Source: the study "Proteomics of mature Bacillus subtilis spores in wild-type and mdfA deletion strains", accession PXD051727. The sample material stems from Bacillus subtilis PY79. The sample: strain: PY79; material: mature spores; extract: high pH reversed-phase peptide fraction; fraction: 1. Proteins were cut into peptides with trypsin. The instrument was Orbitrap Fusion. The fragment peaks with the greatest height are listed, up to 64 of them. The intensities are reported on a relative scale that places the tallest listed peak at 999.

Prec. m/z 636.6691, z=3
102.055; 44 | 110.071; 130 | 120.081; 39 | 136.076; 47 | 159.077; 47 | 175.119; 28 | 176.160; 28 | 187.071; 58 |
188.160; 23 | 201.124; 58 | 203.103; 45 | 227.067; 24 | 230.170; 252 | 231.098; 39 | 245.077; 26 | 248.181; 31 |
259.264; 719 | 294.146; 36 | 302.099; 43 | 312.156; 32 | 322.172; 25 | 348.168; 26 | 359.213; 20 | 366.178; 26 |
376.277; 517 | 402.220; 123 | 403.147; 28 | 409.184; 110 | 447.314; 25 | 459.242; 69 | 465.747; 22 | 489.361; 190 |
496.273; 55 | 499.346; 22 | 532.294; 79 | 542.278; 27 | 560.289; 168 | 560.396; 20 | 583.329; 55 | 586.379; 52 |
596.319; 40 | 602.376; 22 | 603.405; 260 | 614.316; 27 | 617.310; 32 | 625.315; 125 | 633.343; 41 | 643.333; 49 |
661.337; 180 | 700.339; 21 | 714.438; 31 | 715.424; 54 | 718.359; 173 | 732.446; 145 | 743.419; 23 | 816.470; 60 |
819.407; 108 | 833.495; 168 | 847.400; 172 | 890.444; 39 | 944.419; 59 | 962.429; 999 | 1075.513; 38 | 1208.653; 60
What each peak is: b8 at 962.429, y1 at 376.277, y3 at 603.405, whole tag at 230.170, y2 at 489.361, b5 at 661.337, b6 at 718.359, b7 at 847.400, b4 at 560.289, y5 at 833.495, y4 at 732.446, b2 at 402.220, a7 at 819.407, a4 at 532.294, b3 at 459.242, y5-NH3 at 816.470, b8-H2O at 944.419, internal GE at 187.071, y4-NH3 at 715.424, y3-NH3 at 586.379, b5-H2O at 643.333, internal GT at 159.077, internal TT at 203.103, imm. E at 102.055, internal GED at 302.099, a5 at 633.343, internal TE at 231.098, b9 at 1075.513, y4-H2O at 714.438, internal TGED at 403.147, b4-H2O at 542.278, internal ED at 245.077, internal ED-H2O at 227.067
First choice: [TMT6plex]-GDGTTGEDITENLK[TMT6plex] (confidence 0.99)
Modifications: a TMT 6/10/11-plex tag on the N-terminus and a TMT 6/10/11-plex tag on K14
Chemical formula: C74[13C]8H136N18[15N]2O31
Precursor mass error: -1.8 ppm
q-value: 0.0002
Protein's organism: Bacillus subtilis
Precursor neutral mass: 1906.985 Da
Order taken from the database: G1-D2